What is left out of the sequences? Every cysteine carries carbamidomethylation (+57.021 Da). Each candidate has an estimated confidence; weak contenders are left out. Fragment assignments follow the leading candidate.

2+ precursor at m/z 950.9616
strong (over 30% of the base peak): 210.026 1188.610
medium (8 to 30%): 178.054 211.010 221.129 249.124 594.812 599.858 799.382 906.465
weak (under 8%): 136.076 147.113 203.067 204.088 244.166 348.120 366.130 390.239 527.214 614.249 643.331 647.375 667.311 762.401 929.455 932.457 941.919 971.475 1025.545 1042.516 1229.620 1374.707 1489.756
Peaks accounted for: 147.113 (y1), 390.239 (y4), 647.375 (y6), 762.401 (y7), 1188.610 (y11), 594.812 (y11++), 1374.707 (y13), 1489.756 (y14), 249.124 (b2), 527.214 (b4), 614.249 (b5), 221.129 (a2), 203.067 (int DS), 348.120 (int YDS-H2O), 366.130 (int YDS), 136.076 (immonium Y)
Possible identities: {"TFYDSVPTEVDEKTAAK": "very strong"}
Modified residues: none; Chemical formula: C84H129N19O31; Monoisotopic mass: 1899.9102 Da; Precursor error: -0.8 ppm; Matched intensity: 58%; Bond coverage: 9 of 16; Observed mass: 1899.909 Da; Order taken from the database: T1-F2, P7-V10, E12-K13, T14-A16

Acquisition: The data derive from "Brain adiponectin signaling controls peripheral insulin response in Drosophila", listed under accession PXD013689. Species sampled: Drosophila melanogaster. Experimental condition: material: whole larvae lysate; extract: anti-Myc immunoprecipitation. Proteolysis: trypsin. The mass spectrometer used for acquisition was Q Exactive.